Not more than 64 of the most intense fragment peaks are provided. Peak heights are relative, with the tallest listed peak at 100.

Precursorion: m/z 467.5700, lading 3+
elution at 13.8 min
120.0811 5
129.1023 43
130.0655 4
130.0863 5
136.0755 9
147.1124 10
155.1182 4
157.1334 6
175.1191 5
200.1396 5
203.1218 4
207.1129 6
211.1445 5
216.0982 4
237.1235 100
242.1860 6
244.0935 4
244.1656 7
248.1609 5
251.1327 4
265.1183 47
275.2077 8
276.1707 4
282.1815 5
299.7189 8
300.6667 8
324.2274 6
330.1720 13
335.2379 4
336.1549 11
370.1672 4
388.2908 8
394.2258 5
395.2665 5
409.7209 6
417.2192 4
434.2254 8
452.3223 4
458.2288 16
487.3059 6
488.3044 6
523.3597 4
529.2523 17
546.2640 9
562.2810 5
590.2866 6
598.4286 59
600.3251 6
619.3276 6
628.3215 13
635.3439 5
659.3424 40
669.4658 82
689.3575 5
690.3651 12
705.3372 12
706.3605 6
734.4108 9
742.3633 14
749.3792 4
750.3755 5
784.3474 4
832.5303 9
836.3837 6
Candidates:
* GREWVNPQGETK 99%
Calculated monoisotopic mass: 1399.6844 Da
Precursor error: +2.7 ppm
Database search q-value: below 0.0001
Species: Cellulophaga lytica
Precursor neutral mass: 1399.688 Da
Residues whose order the peaks leave open: G1-W4, G9-E10
Ions assigned: 147.11 -> y(1), 248.16 -> y(2), 434.23 -> y(4), 562.28 -> y(5), 659.34 -> y(6), 330.17 -> y(6)^2, 529.25 -> b(4), 628.32 -> b(5), 742.36 -> b(6), 129.10 -> y(1)-H2O, 130.09 -> y(1)-NH3, 600.33 -> a(5)
Apparently also in the isolation window: TYAPIIKK, charge 2, m/z 467.29; its peaks: 265.12 -> b(2), 275.21 -> y(2), 336.15 -> b(3), 388.29 -> y(3), 598.43 -> y(5), 669.47 -> y(6), 832.53 -> y(7)

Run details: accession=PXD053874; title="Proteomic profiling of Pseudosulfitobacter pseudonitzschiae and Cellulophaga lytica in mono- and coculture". Species in the dataset: Cellulophaga lytica and Pseudosulfitobacter pseudonitzschiae. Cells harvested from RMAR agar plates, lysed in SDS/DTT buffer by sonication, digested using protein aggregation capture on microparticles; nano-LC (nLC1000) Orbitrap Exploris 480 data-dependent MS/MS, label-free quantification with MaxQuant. Conditions of this sample: material: cells from agar colonies; medium: RMAR agar (1.2% agar). Digestion of the proteins employed trypsin. The peptide ions were fragmented by HCD; the mass spectrometer was Orbitrap Exploris 480.